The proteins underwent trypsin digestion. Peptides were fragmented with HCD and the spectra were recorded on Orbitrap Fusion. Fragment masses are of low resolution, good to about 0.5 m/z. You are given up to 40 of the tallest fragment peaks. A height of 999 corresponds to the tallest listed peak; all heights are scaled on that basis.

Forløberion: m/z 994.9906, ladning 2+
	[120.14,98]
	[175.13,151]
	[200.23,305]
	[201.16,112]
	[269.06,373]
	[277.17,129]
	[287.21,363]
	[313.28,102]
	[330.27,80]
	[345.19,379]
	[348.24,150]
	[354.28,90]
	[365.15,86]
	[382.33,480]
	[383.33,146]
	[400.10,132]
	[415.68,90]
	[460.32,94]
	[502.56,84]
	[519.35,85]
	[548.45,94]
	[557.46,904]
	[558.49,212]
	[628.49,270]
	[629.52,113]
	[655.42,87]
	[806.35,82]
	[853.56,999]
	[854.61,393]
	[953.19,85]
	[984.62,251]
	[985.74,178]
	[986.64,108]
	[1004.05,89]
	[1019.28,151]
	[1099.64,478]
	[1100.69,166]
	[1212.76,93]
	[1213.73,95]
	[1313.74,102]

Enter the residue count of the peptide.
Length: 18 residues.

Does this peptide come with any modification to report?
No.

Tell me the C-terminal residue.
It is arginine (R).

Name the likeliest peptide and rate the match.
AQSLFETLDMPQAPDGLR (prob. 0.99)

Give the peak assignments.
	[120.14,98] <F immonium>
	[175.13,151] <y1+>
	[200.23,305] <b2+>
	[201.16,112] <unknown>
	[269.06,373] <unknown>
	[277.17,129] <unknown>
	[287.21,363] <b3+>
	[313.28,102] <unknown>
	[330.27,80] <unknown>
	[345.19,379] <y3+>
	[348.24,150] <unknown>
	[354.28,90] <unknown>
	[365.15,86] <unknown>
	[382.33,480] <b4-H2O+>
	[383.33,146] <unknown>
	[400.10,132] <unknown>
	[415.68,90] <unknown>
	[460.32,94] <y4+>
	[502.56,84] <unknown>
	[519.35,85] <a5+>
	[548.45,94] <unknown>
	[557.46,904] <y5+>
	[558.49,212] <y5+ 13C>
	[628.49,270] <y6+>
	[629.52,113] <y6+ 13C>
	[655.42,87] <unknown>
	[806.35,82] <unknown>
	[853.56,999] <y8+>
	[854.61,393] <y8+ 13C>
	[953.19,85] <unknown>
	[984.62,251] <y9+>
	[985.74,178] <y9+ 13C>
	[986.64,108] <unknown>
	[1004.05,89] <unknown>
	[1019.28,151] <unknown>
	[1099.64,478] <y10+>
	[1100.69,166] <y10+ 13C>
	[1212.76,93] <y11+>
	[1213.73,95] <unknown>
	[1313.74,102] <y12+>